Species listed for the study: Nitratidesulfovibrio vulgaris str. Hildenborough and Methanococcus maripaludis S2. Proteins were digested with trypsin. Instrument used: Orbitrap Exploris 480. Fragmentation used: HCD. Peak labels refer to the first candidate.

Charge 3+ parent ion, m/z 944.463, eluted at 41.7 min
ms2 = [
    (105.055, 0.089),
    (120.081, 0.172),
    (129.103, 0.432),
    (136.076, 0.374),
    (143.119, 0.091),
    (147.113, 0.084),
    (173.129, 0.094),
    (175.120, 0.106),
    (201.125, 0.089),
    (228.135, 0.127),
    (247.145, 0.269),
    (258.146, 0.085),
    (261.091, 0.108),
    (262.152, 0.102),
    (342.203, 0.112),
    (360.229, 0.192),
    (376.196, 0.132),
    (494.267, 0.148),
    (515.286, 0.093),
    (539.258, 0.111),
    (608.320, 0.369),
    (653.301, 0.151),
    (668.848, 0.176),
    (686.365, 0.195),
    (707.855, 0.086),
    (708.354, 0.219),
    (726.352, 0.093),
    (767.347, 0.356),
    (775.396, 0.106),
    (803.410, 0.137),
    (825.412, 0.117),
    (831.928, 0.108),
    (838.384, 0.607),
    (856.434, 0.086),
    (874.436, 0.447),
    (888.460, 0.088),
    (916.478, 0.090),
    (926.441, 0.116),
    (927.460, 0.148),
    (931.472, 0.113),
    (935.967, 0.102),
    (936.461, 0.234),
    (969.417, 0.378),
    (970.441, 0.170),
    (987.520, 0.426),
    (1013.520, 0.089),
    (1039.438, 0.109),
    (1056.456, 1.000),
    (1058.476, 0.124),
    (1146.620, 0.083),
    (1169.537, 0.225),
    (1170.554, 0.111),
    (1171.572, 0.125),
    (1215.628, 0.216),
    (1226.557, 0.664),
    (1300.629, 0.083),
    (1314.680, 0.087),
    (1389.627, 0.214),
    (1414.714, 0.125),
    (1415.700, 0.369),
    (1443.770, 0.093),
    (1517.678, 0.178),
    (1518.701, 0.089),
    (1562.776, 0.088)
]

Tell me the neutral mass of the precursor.
It is 2830.367 Da, since (m/z − 1.00728) × 3 gives that value.

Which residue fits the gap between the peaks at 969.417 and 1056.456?
That is a gap of 87.039, so it matches serine (S) (residue mass 87.032).

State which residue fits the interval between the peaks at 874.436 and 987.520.
The spacing of 113.084 matches leucine or isoleucine (L/I), whose residue mass is 113.084.

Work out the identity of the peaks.
175.12 is y_1 | 262.15 is y_2 | 376.20 is y_3 | 539.26 is y_4 | 653.30 is y_5 | 767.35 is y_6 | 838.38 is y_7 | 969.42 is y_8 | 1056.46 is y_9 | 1169.54 is y_10 | 1226.56 is y_11 | 1389.63 is y_12 | 1517.68 is y_14 | 261.09 is b_2 | 803.41 is b_7 | 874.44 is b_8 | 987.52 is b_9 | 494.27 is b_9²⁺ | 1215.63 is b_11 | 608.32 is b_11²⁺ | 686.37 is b_13²⁺ | 831.93 is b_16²⁺ | 888.46 is b_17²⁺ | 1039.44 is y_9-NH3 | 856.43 is b_8-H2O | 173.13 is int. TV-CO | 201.13 is int. TV | 228.14 is int. VGA | 258.15 is int. GIS | 342.20 is int. ILD | 136.08 is Imm-Y

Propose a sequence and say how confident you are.
1. MEVKDTVAILDVGAYGISMANNYNSR | firm

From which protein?
Diaminopimelate decarboxylase (lysA, Q6LXZ3, Methanococcus maripaludis), residues 375 to 400.

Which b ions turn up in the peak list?
b2, b7, b8, b9, b11, b13, b16 and b17.

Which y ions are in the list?
y1, y2, y3, y4, y5, y6, y7, y8, y9, y10, y11, y12 and y14.